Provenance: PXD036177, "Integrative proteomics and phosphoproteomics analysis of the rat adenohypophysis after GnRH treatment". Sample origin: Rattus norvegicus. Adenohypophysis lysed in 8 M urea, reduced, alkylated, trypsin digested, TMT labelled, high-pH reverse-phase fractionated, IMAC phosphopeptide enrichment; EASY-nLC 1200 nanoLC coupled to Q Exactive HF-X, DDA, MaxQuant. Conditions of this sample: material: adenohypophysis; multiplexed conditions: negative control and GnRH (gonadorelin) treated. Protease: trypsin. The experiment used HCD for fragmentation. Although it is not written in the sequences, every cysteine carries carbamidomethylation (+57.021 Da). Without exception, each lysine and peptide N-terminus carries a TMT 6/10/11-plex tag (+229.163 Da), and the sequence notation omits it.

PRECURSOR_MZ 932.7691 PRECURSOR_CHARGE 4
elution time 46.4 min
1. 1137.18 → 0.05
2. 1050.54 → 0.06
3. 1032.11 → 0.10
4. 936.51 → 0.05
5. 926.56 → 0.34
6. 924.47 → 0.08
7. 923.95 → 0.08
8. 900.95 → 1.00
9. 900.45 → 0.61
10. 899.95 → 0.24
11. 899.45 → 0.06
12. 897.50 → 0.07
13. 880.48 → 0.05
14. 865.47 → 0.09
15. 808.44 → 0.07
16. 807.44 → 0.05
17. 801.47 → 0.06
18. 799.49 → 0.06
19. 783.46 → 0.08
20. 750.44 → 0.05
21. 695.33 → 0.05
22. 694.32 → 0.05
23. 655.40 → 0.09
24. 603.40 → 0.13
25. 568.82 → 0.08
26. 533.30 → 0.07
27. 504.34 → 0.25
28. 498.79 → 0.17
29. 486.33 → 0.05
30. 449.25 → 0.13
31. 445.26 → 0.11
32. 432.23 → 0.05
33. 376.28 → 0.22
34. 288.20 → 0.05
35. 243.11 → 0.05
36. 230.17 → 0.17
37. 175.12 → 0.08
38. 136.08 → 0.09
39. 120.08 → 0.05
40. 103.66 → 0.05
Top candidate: SQPLQNVSAVLQKPNPLYNQNADM[Oxidation]VQK (99%)
Modified residues: oxidation on M24 | Molecular formula: C155[13C]12H274N41[15N]3O49S | Theoretical neutral mass: 3727.0336 Da | Precursor mass error: +3.7 ppm | Bonds covered: 14 of 26 | Observed mass: 3727.047 Da | Order not shown by the fragments: S1-Q2, P3-L4, V7-K13, P14-N15, P16-L17, Y18-Q20
Fragment annotation: Imm-Y at 136.08; tag ion at 230.17; y1 at 376.28; b2 at 445.26; y2-H2O at 486.33; y2 at 504.34; y3 at 603.40; b4 at 655.40; y4 at 750.44; b5 at 783.46; y5-CH4SO at 801.47; y5 at 865.47; b6-NH3 at 880.48; b6 at 897.50; b13^2 at 926.56; y6 at 936.51; b15^2 at 1032.11; y7 at 1050.54; b17^2 at 1137.18